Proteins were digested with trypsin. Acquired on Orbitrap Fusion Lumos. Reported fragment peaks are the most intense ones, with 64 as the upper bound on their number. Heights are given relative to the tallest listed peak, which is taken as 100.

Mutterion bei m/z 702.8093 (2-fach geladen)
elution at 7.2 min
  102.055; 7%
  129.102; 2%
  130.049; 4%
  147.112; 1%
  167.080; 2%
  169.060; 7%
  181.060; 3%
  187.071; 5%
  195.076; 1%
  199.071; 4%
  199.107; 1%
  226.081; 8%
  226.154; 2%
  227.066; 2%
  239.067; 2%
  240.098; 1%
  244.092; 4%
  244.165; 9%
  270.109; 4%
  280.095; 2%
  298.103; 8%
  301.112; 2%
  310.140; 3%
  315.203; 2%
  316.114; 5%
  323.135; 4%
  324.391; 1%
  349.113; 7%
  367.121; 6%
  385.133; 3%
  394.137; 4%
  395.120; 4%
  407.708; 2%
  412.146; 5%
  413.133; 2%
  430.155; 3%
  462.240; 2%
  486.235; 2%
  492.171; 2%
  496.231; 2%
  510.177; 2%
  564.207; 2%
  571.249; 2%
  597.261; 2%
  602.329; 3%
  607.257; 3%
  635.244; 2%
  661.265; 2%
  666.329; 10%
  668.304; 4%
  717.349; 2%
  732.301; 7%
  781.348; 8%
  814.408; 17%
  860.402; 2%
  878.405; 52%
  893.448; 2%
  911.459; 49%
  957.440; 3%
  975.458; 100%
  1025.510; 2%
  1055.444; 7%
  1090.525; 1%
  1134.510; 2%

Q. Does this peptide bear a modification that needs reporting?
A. Reportable modification: yes; oxidation on M10.

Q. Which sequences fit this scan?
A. EGENPPDGFM[Oxidation]APK 99%

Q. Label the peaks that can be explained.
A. 102.055 -> a1, 129.102 -> y1-H2O, 147.112 -> y1, 169.060 -> b2-H2O, 187.071 -> b2, 226.081 -> internal EN-H2O, 226.154 -> y2-H2O, 244.092 -> internal EN, 244.165 -> y2, 270.109 -> internal PDG, 298.103 -> b3-H2O, 301.112 -> internal GEN, 310.140 -> internal PPD, 315.203 -> y3, 316.114 -> b3, 412.146 -> b4-H2O, 413.133 -> b4-NH3, 430.155 -> b4, 462.240 -> y4, 510.177 -> b5-NH3, 564.207 -> internal PDGFM[Oxidation], 602.329 -> y6-CH4SO, 635.244 -> internal PDGFM[Oxidation]A, 661.265 -> internal PPDGFM[Oxidation], 666.329 -> y6, 781.348 -> y7, 814.408 -> y8-CH4SO, 860.402 -> y8-H2O, 878.405 -> y8, 911.459 -> y9-CH4SO, 957.440 -> y9-H2O, 975.458 -> y9, 1025.510 -> y10-CH4SO

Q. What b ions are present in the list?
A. b2, b3 and b4.

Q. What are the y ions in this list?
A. y1, y2, y3, y4, y6, y7, y8 and y9.

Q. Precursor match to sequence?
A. The theoretical m/z is 702.8086, which gives an error of +0.9 ppm.

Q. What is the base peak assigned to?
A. The ion y9 gives the peak at m/z 975.458; it corresponds to the last 9 residues (PPDGFMAPK), charge 1+.